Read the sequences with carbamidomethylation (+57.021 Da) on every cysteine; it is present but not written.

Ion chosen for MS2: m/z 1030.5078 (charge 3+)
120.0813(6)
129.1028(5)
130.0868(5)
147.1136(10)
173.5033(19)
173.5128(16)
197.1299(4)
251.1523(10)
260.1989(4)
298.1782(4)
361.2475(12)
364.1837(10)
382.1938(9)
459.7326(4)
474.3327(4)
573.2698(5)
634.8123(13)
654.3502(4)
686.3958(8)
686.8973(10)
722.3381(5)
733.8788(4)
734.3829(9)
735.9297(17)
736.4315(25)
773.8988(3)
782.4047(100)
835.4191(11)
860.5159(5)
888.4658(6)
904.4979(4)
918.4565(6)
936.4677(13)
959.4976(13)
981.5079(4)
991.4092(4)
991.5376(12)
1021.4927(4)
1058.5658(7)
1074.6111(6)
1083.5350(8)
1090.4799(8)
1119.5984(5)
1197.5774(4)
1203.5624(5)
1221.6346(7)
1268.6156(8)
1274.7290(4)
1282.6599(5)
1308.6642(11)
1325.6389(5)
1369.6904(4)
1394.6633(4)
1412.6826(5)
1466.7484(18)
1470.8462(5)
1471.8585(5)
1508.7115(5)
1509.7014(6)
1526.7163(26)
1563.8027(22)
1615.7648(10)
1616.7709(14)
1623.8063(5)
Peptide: HLMPQDLTFNAGSNPPSYQSSEDVITIK
Confidence: 0.99
PTMs: none; Molecular formula: C135H209N35O46S; Error: +6.6 ppm; Bond coverage: 21 of 27; Organism: Saccharomyces cerevisiae; Measured neutral mass: 3088.502 Da; Order taken from the database: H1-L2, P4-D6, S21-V24
Fragment annotation: 120.0813 [imm F], 129.1028 [y1-H2O], 130.0868 [y1-NH3], 147.1136 [y1], 251.1523 [b2], 260.1989 [y2], 361.2475 [y3], 364.1837 [b3-H2O], 382.1938 [b3], 459.7326 [b8-H2O 2+], 474.3327 [y4], 573.2698 [internal PPSYQ], 634.8123 [b11 2+], 722.3381 [b6], 733.8788 [y13 2+], 773.8988 [y14-NH3 2+], 782.4047 [y14 2+], 835.4191 [b7], 904.4979 [y8], 918.4565 [b8-H2O], 936.4677 [b8], 991.5376 [y9], 1083.5350 [b9], 1119.5984 [y10], 1197.5774 [b10], 1268.6156 [b11], 1282.6599 [y11], 1325.6389 [b12], 1369.6904 [y12], 1394.6633 [b13-H2O], 1412.6826 [b13], 1466.7484 [y13], 1508.7115 [b14-H2O], 1509.7014 [b14-NH3], 1526.7163 [b14], 1563.8027 [y14]

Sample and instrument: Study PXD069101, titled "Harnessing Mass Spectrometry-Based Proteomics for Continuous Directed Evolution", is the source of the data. The analysed material came from Saccharomyces cerevisiae. Freeze-dried yeast cells lysed in SDS buffer with heat and sonication, SP3 trypsin digestion; nanoflow C18 reversed-phase LC (26 min gradient) on Orbitrap Fusion, DDA, label-free (MaxQuant LFQ). Conditions of this sample: method: nano C18 LC, Orbitrap Fusion DDA, label-free. For digestion, trypsin was used. The method of fragmentation was HCD.